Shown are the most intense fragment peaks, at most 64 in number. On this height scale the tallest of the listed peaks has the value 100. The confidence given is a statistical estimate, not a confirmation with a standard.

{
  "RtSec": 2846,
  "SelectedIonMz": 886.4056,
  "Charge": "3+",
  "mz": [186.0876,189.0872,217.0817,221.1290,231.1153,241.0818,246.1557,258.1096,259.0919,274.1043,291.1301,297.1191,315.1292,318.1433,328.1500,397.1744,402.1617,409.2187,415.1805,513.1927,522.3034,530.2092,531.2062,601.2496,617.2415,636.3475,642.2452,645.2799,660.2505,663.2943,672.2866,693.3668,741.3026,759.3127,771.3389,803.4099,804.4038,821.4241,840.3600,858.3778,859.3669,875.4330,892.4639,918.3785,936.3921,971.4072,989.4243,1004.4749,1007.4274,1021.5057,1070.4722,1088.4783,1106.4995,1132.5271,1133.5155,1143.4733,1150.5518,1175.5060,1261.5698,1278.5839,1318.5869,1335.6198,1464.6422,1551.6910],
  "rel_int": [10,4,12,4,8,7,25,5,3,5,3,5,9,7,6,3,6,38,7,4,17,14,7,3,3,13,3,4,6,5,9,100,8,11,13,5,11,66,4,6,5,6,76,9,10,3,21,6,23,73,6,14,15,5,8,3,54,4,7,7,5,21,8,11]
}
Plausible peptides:
- FTSPTESDAAVSEGQEEAQGNLYAR	99%
Share of listed intensity explained: 87%; Cleavages seen: 14 of 24; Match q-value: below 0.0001; Organism: Sordaria macrospora; Neutral mass: 2656.195 Da
Assigned peaks:
* 186.0876 = internal-GQ
* 189.0872 = internal-TS
* 217.0817 = internal-ES
* 221.1290 = a2
* 231.1153 = b2-H2O
* 241.0818 = internal-EE-H2O
* 246.1557 = y2
* 258.1096 = internal-QE
* 259.0919 = internal-EE
* 274.1043 = internal-SDA
* 297.1191 = internal-EGQ-H2O
* 315.1292 = internal-EGQ
* 318.1433 = b3-H2O
* 328.1500 = internal-PTE
* 402.1617 = internal-SEGQ
* 409.2187 = y3
* 415.1805 = internal-SPTE
* 522.3034 = y4
* 530.2092 = internal-PTESD
* 601.2496 = internal-PTESDA
* 636.3475 = y5
* 645.2799 = b6-H2O
* 663.2943 = b6
* 693.3668 = y6
* 804.4038 = y7-NH3
* 821.4241 = y7
* 875.4330 = y8-NH3
* 892.4639 = y8
* 918.3785 = b9-H2O
* 936.3921 = b9
* 989.4243 = b10-H2O
* 1004.4749 = y9-NH3
* 1007.4274 = b10
* 1021.5057 = y9
* 1088.4783 = b11-H2O
* 1106.4995 = b11
* 1132.5271 = y10-H2O
* 1133.5155 = y10-NH3
* 1150.5518 = y10
* 1175.5060 = b12-H2O
* 1261.5698 = y11-NH3
* 1318.5869 = y12-NH3
* 1335.6198 = y12
* 1551.6910 = y14

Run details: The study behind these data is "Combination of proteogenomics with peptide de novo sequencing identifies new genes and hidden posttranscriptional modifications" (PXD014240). In terms of species, the sample is from Sordaria macrospora. Recorded for this sample: strain: R19027 (wild type); genotype: wild type; genome: PRJNA391581; material: mycelium; time: 7 days; medium: BMM liquid medium; method: trypsin digestion, pH 8. The peptides result from digestion with trypsin.